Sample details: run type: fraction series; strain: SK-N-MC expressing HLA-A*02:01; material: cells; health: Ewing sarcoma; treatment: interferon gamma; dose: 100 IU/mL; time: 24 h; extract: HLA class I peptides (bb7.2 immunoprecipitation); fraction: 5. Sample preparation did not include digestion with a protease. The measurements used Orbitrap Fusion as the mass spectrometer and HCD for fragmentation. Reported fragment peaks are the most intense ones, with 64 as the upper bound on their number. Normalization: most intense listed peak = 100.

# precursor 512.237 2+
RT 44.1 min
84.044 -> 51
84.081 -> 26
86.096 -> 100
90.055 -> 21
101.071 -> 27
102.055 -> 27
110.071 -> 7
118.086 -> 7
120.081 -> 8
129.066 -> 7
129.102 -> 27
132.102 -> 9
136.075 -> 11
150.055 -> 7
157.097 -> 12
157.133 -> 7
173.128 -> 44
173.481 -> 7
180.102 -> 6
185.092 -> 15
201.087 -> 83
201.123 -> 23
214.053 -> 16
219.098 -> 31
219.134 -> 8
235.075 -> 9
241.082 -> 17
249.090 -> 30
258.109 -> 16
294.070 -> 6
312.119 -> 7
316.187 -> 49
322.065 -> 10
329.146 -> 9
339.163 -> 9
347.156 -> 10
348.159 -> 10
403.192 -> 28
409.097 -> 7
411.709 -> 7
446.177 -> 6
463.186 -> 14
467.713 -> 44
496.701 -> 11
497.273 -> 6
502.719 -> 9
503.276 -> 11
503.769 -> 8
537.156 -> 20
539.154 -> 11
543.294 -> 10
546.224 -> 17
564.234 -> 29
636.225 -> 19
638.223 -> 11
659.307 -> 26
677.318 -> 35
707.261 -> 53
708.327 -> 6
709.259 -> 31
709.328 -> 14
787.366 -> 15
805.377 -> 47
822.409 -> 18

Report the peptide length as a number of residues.
The peptide has 9 residues.

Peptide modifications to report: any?
Yes, record oxidation on M2.

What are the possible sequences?
TM[Oxidation]VDTLQEA - near certain, 99%

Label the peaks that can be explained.
90.055 -> y1; 219.098 -> y2; 347.156 -> y3; 249.090 -> b2; 348.159 -> b3; 463.186 -> b4; 564.234 -> b5; 677.318 -> b6; 805.377 -> b7; 201.087 -> y2-H2O; 329.146 -> y3-H2O; 185.092 -> b2-CH4SO; 546.224 -> b5-H2O; 659.307 -> b6-H2O; 787.366 -> b7-H2O; 84.044 -> Imm-E-H2O; 86.096 -> Imm-L/I; 101.071 -> Imm-Q; 102.055 -> Imm-E